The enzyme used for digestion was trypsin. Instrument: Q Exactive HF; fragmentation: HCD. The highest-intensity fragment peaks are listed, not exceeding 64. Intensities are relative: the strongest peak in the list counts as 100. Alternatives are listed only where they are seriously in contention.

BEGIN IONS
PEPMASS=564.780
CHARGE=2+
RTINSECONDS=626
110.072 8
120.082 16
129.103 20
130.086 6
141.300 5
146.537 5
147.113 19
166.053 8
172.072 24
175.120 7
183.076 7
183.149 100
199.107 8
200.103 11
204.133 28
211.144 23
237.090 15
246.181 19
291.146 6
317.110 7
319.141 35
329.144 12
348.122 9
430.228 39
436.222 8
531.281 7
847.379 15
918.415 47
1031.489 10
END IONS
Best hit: PIASNDTPEGK [very strong]
Elemental formula: C47H77N13O19
Calculated monoisotopic mass: 1127.5459 Da
Share of listed intensity explained: 63%
Backbone bonds with an ion: 7 of 10
Fragment annotation:
y1-H2O	129.10
y1-NH3	130.09
y1	147.11
a2	183.15
internal-TP	199.11
y2	204.13
b2	211.14
internal-SND	317.11
y4	430.23
y5	531.28
y8	847.38
y9	918.42
y10	1031.49